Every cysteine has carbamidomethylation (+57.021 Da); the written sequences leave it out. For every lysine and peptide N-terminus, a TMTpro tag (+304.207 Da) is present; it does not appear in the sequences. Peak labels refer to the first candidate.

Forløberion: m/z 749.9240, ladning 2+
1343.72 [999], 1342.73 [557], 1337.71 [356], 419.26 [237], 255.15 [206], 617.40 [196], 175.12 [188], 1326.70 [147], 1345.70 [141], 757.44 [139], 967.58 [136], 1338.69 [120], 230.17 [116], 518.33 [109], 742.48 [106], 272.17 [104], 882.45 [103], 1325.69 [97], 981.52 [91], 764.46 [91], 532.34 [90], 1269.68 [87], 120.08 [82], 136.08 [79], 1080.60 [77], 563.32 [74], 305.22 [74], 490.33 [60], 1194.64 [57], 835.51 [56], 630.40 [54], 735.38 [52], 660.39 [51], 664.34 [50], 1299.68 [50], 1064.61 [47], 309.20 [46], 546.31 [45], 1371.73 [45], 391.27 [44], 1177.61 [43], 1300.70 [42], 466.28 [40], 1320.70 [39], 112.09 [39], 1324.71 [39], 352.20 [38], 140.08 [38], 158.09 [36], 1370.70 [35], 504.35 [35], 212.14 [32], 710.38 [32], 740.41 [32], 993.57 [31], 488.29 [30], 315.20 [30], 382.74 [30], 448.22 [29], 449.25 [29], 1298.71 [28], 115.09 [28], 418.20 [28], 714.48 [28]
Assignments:
- 175.12: y1 +R
- 272.17: y2 +P
- 664.34: y6
- 735.38: y7 +A
- 882.45: y8 +F
- 981.52: y9 +V
- 1080.60: y10 +V
- 419.26: b1 +N
- 518.33: b2 +V
- 617.40: b3 +V
- 764.46: b4 +F
- 835.51: b5 +A
- 993.57: b7 +TG
- 1064.61: b8 +A
- 1324.71: b10 +YP
- 158.09: y1-NH3
- 255.15: y2-NH3
- 418.20: y3-NH3
- 391.27: a1
- 490.33: a2
- 112.09: Imm-R-NH3
- 120.08: Imm-F
- 136.08: Imm-Y
- 305.22: intact tag
Best hit: NVVFATGAYPR
Probability correct: 99%
Next best: -
Molecular formula: C63[13C]7H108N16[15N]2O18
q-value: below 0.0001
Protein match: Gamma-aminobutyric acid receptor subunit beta-3 (Gabrb3, P63080)
Residues: 222-232
Observed mass: 1497.833 Da
Likely interfering peptide: NLPLPPPPPPR (2+, m/z 749.96): y4 466.28, b2 532.34, y6 660.39, b4 742.48, y7 757.44, y9 967.58

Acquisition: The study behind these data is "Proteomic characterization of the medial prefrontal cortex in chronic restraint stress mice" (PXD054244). Material from Mus musculus was analysed. Digestion of the proteins employed trypsin. Recorded on Orbitrap Fusion Lumos.